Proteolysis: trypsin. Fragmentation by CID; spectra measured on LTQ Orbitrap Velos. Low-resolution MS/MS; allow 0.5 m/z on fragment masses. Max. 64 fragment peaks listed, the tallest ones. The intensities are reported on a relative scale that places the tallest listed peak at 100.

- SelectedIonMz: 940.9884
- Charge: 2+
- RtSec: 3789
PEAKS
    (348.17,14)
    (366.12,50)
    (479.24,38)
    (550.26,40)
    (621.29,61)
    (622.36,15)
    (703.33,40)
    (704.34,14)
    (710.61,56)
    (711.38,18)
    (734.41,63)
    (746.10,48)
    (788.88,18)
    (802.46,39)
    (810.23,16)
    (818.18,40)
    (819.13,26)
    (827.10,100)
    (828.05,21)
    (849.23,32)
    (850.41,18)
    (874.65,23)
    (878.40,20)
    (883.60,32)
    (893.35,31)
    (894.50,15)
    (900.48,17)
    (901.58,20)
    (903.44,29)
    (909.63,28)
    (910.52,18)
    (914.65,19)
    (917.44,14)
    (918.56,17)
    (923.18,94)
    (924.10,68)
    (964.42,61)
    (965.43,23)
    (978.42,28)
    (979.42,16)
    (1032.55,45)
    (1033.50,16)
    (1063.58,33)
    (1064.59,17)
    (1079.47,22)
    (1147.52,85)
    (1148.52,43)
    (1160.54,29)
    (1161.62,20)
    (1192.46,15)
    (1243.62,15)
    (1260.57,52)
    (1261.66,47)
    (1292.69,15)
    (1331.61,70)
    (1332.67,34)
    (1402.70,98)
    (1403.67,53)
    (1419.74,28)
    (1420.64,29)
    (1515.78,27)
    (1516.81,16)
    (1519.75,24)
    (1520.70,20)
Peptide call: DIHIAALDETVNNLNTK
Reliability: confident
Mods: none; Theoretical neutral mass: 1879.9640 Da; Precursor error: -0.9 ppm; Matched intensity: 60%; Backbone bonds with an ion: 13 of 16; Observed mass: 1879.962 Da
Fragment ions:
348.17 b_3-H2O
366.12 b_3
479.24 b_4
550.26 b_5
621.29 b_6
622.36 b_6 iso1
703.33 y_6
704.34 y_6 iso1
734.41 b_7
802.46 y_7
827.10 y_15²⁺
883.60 y_16²⁺
903.44 y_8
978.42 b_9
979.42 b_9 iso1
1032.55 y_9
1033.50 y_9 iso1
1079.47 b_10
1147.52 y_10
1148.52 y_10 iso1
1160.54 b_11-H2O
1161.62 b_11-H2O iso1
1243.62 y_11-NH3
1260.57 y_11
1261.66 y_11 iso1
1292.69 b_12
1331.61 y_12
1332.67 y_12 iso1
1402.70 y_13
1403.67 y_13 iso1
1515.78 y_14
1516.81 y_14 iso1
1519.75 b_14
1520.70 b_14 iso1